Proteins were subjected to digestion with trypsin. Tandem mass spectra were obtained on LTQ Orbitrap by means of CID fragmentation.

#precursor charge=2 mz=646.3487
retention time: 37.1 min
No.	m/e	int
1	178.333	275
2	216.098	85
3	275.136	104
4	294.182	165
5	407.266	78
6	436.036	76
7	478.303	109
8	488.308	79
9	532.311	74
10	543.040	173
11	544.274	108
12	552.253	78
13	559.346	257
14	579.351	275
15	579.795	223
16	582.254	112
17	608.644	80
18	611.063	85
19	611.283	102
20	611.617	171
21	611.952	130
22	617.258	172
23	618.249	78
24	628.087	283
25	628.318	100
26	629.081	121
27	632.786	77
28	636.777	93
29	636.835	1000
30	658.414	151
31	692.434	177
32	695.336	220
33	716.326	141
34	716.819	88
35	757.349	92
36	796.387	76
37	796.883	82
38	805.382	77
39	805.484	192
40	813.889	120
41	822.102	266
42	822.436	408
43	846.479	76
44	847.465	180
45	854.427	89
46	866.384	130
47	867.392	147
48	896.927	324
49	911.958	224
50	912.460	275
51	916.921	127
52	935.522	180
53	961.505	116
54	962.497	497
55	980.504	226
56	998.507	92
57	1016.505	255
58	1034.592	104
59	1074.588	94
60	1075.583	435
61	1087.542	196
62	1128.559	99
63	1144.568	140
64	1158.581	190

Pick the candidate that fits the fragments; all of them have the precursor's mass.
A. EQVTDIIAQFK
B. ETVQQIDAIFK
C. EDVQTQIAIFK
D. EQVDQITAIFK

(D)
Matched ions (b and y): 4 for A, 4 for B, 4 for C and 8 for D.

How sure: near certain, 99%
Ion assignments:
294.182,y2
407.266,y3
478.303,y4
579.351,y5
582.254,b5-18
692.434,y6
695.336,b6-18
796.387,b7-18
935.522,y8
980.504,b9-18
998.507,b9
1034.592,y9
1128.559,b10-17